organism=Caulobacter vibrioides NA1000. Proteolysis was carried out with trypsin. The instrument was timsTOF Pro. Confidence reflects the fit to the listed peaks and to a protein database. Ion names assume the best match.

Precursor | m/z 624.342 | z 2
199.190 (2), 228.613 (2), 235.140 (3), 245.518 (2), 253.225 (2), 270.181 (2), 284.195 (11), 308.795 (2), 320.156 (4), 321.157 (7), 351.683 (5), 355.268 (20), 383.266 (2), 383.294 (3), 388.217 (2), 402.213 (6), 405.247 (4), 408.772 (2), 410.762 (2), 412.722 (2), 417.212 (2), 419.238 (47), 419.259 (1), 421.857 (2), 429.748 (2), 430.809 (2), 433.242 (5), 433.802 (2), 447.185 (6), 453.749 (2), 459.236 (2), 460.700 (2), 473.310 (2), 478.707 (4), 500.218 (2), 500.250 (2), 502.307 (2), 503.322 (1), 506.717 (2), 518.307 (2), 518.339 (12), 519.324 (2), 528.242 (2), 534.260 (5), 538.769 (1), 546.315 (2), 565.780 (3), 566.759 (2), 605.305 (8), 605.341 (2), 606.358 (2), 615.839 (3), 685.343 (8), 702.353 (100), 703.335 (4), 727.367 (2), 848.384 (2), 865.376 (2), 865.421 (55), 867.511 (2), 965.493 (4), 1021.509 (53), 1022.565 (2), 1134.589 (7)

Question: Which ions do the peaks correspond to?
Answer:
419.238: y3+
534.260: y4+
605.305: y5+
702.353: y6+
351.683: y6++
865.421: y7+
1021.509: y9+
1134.589: y10+
284.195: b3+
383.266: b4+
402.213: y3-NH3+
685.343: y6-NH3+
848.384: y7-NH3+
355.268: a4+
615.839: parent-NH3++
270.181: int LGV
417.212: int GVYP
433.242: int LGVY
447.185: int YPAD
528.242: int PADPF

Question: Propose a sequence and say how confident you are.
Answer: ILGVYPADPFR (firm)

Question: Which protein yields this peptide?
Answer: prephenate dehydratase (CCNA_03028, A0A0H3CAK0), residues 269 to 279.

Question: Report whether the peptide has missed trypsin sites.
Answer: No, none.

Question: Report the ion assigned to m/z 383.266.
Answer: At m/z 383.266: b4+, corresponding to the first 4 residues (ILGV), charge 1+.

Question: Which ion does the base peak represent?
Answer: The peak at m/z 702.353 is the ion y6+, which here means the last 6 residues (PADPFR), charge 1+.